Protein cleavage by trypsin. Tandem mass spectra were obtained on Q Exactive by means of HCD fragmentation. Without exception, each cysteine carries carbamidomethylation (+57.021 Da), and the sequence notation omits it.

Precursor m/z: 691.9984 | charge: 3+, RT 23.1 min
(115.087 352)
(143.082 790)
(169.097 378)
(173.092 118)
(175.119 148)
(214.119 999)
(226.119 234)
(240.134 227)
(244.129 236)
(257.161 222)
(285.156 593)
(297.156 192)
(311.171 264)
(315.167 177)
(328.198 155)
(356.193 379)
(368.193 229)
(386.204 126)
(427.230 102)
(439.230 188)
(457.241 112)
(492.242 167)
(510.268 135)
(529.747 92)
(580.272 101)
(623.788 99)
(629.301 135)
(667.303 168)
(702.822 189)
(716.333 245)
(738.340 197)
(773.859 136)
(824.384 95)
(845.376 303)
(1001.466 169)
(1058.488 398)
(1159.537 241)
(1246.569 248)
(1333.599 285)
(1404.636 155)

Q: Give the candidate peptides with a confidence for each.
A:
1) AAAAAATAAASSTGGVESHSTER (0.99)

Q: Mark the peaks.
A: 115.087 (a(2)) | 143.082 (b(2)) | 173.092 (int(AT)) | 175.119 (y(1)) | 214.119 (b(3)) | 226.119 (int(AAT-18)) | 244.129 (int(AAT)) | 257.161 (a(4)) | 285.156 (b(4)) | 315.167 (int(AAAT)) | 328.198 (a(5)) | 356.193 (b(5)) | 427.230 (b(6)) | 492.242 (y(4)) | 510.268 (b(7)-18) | 529.747 (y(10)^2) | 580.272 (y(11)^2) | 623.788 (y(12)^2) | 629.301 (y(5)) | 667.303 (y(13)^2) | 702.822 (y(14)^2) | 716.333 (y(6)) | 738.340 (y(15)^2) | 773.859 (y(16)^2) | 824.384 (y(17)^2) | 845.376 (y(7)) | 1001.466 (y(9)) | 1058.488 (y(10)) | 1159.537 (y(11)) | 1246.569 (y(12)) | 1333.599 (y(13)) | 1404.636 (y(14))

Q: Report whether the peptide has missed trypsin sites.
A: Missed cleavages: none.